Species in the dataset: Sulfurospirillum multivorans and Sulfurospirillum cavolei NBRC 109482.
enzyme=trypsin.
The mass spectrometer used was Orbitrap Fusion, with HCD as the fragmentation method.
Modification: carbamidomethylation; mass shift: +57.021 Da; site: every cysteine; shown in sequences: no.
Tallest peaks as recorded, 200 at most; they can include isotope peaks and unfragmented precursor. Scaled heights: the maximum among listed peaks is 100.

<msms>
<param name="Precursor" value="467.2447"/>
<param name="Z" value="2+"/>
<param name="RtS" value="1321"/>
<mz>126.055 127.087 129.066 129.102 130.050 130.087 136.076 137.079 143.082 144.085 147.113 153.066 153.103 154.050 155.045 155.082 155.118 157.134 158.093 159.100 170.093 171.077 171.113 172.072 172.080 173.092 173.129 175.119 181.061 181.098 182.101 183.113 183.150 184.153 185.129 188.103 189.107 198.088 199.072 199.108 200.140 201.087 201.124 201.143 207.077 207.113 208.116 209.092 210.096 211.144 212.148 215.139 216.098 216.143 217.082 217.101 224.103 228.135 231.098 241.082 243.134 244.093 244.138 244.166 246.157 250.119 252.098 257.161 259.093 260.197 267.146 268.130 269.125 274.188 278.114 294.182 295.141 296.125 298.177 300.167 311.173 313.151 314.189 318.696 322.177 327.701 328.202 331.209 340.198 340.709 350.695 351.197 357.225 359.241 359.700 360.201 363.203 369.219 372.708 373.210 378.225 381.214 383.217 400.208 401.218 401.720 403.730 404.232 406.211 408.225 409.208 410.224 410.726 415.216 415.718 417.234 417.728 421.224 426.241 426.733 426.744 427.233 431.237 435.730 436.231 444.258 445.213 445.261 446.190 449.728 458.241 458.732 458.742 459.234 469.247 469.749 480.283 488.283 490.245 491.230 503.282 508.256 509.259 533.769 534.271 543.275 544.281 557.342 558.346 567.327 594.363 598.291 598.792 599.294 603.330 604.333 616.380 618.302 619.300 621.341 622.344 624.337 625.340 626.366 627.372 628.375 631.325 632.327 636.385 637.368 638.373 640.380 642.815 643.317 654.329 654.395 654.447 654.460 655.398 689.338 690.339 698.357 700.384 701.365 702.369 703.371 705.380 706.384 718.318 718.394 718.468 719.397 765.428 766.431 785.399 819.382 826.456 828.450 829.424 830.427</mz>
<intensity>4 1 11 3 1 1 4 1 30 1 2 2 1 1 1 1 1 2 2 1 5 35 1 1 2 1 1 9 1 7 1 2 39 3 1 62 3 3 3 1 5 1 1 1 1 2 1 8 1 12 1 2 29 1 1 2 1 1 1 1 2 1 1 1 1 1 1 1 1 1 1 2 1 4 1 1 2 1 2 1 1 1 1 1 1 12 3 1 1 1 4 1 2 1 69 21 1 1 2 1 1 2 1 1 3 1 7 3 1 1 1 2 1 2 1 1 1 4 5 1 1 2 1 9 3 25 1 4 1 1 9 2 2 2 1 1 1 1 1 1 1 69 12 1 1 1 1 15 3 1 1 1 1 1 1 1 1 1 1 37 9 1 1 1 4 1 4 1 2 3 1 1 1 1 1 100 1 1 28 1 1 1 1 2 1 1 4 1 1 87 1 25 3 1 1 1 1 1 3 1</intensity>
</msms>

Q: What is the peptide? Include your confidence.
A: NTPISM[+15.9949]VR 99%

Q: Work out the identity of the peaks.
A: 654.395 -> y6-64, 718.394 -> y6, 359.700 -> y6^2+, 508.256 -> y4, 188.103 -> a2, 183.150 -> int(PI-28), 621.341 -> y5, 216.098 -> b2, 655.398 -> y6-64 13C, 719.397 -> y6 13C, 444.258 -> y4-64, 360.201 -> y6^2+ 13C, 557.342 -> y5-64, 211.144 -> int(PI), 327.701 -> y6-64^2+, 509.259 -> y4 13C, 175.119 -> y1, 458.241 -> prec-18^2+, 622.344 -> y5 13C, 181.098 -> int(TP-18), 350.695 -> y6-18^2+, 421.224 -> y3, 274.188 -> y2, 445.261 -> y4-64 13C, 328.202 -> y6-64^2+ 13C, 558.346 -> y5-64 13C, 189.107 -> a2 13C, 184.153 -> int(PI-28) 13C, 401.218 -> y7-18^2+, 198.088 -> b2-18, 199.072 -> b2-17, 410.224 -> y7^2+, 458.732 -> prec-17^2+, 701.365 -> y6-17, 295.141 -> b3-18, 458.742 -> prec-18^2+ 13C, 357.225 -> y3-64, 217.101 -> b2 13C, 298.177 -> int(PIS), 158.093 -> y1-17, 183.113 -> int(IS-18), 459.234 -> prec-17^2+ 13C, 700.384 -> y6-18, 257.161 -> y2-17, 544.281 -> int(PISM[+15.9949]V), 445.213 -> int(PISM[+15.9949]), 491.230 -> y4-17, 296.125 -> b3-17, 490.245 -> y4-18, 171.113 -> int(TP-28), 603.330 -> y5-18, 351.197 -> y6-18^2+ 13C, 212.148 -> int(PI) 13C, 199.108 -> int(TP), 410.726 -> y7^2+ 13C, 173.129 -> int(IS-28), 409.208 -> b4-17, 311.173 -> y5^2+, 702.369 -> y6-17 13C, 408.225 -> b4-18, 313.151 -> b3, 401.720 -> y7-18^2+ 13C, 378.225 -> y7-64^2+, 201.124 -> int(IS), 182.101 -> int(TP-18) 13C

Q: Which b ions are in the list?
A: b2 and b3.

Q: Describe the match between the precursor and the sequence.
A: Computed m/z 467.2448, giving -0.1 ppm error.